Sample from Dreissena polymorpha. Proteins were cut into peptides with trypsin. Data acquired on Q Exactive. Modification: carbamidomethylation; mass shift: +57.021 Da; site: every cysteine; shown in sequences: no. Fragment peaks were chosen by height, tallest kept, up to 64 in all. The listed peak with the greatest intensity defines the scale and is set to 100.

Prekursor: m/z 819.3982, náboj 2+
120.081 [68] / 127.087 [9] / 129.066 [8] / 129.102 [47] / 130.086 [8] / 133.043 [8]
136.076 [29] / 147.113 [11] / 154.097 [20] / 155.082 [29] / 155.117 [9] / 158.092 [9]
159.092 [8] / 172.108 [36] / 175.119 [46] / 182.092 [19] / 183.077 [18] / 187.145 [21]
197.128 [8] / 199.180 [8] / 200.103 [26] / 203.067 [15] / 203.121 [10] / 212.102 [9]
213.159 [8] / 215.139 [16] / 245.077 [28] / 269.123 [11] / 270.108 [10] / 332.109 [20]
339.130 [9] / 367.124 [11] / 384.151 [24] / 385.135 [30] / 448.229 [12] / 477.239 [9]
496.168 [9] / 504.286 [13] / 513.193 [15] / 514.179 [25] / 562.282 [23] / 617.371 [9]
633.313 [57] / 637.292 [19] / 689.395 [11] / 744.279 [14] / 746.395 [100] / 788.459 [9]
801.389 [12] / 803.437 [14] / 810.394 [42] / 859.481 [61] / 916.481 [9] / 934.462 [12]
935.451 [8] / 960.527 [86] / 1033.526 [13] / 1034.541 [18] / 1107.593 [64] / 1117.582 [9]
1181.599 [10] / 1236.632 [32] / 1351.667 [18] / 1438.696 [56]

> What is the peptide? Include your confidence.
QASDEFTILANSWR
Probability: 99%

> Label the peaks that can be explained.
y(1)+ = 175.119; y(3)+ = 448.229; y(5)+ = 633.313; y(6)+ = 746.395; y(7)+ = 859.481; y(8)+ = 960.527; y(9)+ = 1107.593; y(10)+ = 1236.632; y(11)+ = 1351.667; y(12)+ = 1438.696; b(2)+ = 200.103; y(1)-NH3+ = 158.092; b(2)-H2O+ = 182.092; b(2)-NH3+ = 183.077; b(3)-H2O+ = 269.123; b(3)-NH3+ = 270.108; b(4)-H2O+ = 384.151; b(4)-NH3+ = 385.135; b(5)-H2O+ = 513.193; b(5)-NH3+ = 514.179; a(2)+ = 172.108; p-H2O++ = 810.394; TI-CO internal = 187.145; TI-H2O internal = 197.128; SD internal = 203.067; TI internal = 215.139; DE internal = 245.077; SDE internal = 332.109; F immonium = 120.081; W immonium = 159.092

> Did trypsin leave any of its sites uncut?
None present.